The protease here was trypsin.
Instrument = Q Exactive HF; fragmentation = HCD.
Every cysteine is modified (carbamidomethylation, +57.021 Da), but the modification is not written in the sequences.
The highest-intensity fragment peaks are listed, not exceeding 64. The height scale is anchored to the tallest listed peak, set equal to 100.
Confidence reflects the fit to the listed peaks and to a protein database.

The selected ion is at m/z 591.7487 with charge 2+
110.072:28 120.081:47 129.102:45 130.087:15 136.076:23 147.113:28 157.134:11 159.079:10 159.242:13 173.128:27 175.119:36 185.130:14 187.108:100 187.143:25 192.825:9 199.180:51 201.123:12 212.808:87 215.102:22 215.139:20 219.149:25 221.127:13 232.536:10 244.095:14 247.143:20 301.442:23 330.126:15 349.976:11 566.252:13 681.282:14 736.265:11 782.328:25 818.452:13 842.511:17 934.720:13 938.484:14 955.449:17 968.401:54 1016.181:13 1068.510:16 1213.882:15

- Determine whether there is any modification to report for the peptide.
  The answer is no.

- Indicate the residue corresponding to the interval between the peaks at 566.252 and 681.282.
  Observed 115.030, residue mass 115.027, matched to aspartate (D).

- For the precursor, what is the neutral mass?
  1181.483 Da; that is (m/z − 1.00728) times 2.

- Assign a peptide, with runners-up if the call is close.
  DVDATDDEFR
Estimated confidence: 99%

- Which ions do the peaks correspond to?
  120.081 imm F, 175.119 y1, 187.108 a2, 215.102 b2, 330.126 b3, 566.252 y4, 681.282 y5, 782.328 y6, 968.401 y8

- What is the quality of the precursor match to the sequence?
  Since the calculated m/z is 591.7491, the error works out to -0.7 ppm.

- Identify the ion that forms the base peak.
  That's a2 at m/z 187.108, in other words the first 2 residues (DV), charge 1+, minus CO.

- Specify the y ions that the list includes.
  y1, y4, y5, y6 and y8.

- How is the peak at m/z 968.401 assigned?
  Assignment for m/z 968.401: y8, i.e. the last 8 residues (DATDDEFR), charge 1+.